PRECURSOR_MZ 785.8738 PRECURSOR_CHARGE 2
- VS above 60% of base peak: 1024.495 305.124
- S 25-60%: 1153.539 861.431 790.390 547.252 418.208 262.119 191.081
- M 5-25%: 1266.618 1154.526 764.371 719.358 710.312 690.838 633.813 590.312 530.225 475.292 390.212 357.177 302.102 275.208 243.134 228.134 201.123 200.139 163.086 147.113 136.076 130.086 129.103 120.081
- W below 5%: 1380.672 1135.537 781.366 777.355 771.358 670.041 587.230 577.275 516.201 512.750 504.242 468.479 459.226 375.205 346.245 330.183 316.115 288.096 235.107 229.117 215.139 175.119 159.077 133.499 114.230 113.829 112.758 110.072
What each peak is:
147.113,y1+ +K
275.208,y2+ +K
346.245,y3+ +A
475.292,y4+ +E
590.312,y5+ +D
719.358,y6+ +E
790.390,y7+ +A
861.431,y8+ +A
1024.495,y9+ +Y
512.750,y9++
1153.539,y10+ +E
577.275,y10++
1266.618,y11+ +L
633.813,y11++
1380.672,y12+ +N
690.838,y12++
191.081,b1+ +[Carbamyl]-F
305.124,b2+ +N
418.208,b3+ +L
547.252,b4+ +E
710.312,b5+ +Y
129.103,y1-H2O+
130.086,y1-NH3+
504.242,y9-NH3++
1135.537,y10-H2O+
288.096,b2-NH3+
530.225,b4-NH3+
163.086,a1+
390.212,a3+
777.355,p-NH3++
200.139,internal-AK
215.139,internal-LE-CO
228.134,internal-NL
235.107,internal-YA
243.134,internal-LE
316.115,internal-AED
357.177,internal-NLE
120.081,Imm-F
136.076,Imm-Y
Peptide matches:
* [Carbamyl]-FNLEYAAEDEAKK (confidence 85%)
Theoretical neutral mass: 1569.7311 Da; Bond coverage: 12 of 12; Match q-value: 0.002; Stretches of unproven order: none

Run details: The sample under study is from Arabidopsis thaliana. Sample conditions: strain: Columbia-0; genotype: wild type. Cleavage enzyme: trypsin. Instrument and fragmentation method: Q Exactive HF, HCD.